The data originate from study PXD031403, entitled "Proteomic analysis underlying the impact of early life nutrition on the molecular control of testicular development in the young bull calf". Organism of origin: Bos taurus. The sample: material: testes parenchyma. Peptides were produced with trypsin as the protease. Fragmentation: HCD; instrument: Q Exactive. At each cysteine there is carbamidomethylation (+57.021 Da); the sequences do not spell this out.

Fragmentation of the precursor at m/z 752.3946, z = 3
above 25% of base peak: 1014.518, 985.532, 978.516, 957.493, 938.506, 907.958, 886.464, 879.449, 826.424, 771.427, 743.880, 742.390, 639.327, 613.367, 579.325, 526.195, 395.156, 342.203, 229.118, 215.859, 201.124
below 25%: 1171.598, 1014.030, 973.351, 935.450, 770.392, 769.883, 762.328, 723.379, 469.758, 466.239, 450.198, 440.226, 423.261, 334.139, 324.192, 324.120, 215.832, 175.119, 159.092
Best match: EVIVYLDDNQKPPVGEGLNR
Confidence in the match: high
Elemental formula: C99H159N27O33
Theoretical neutral mass: 2254.1594 Da
Error: +1.2 ppm
Explained intensity: 34%
Backbone bonds with an ion: 7 of 19
Organism: Bos taurus
Measured neutral mass: 2254.162 Da
Residues the ladder does not order: E1-V2, D7-K11, P12-N19
Marked peaks:
* 175.119 = y1
* 201.124 = a2
* 229.118 = b2
* 324.192 = b3-H2O
* 342.203 = b3
* 423.261 = b4-H2O
* 469.758 = y9++
* 769.883 = y14++
* 826.424 = y15++
* 907.958 = y16++
* 938.506 = y9
* 957.493 = y17++
* 1014.030 = y18++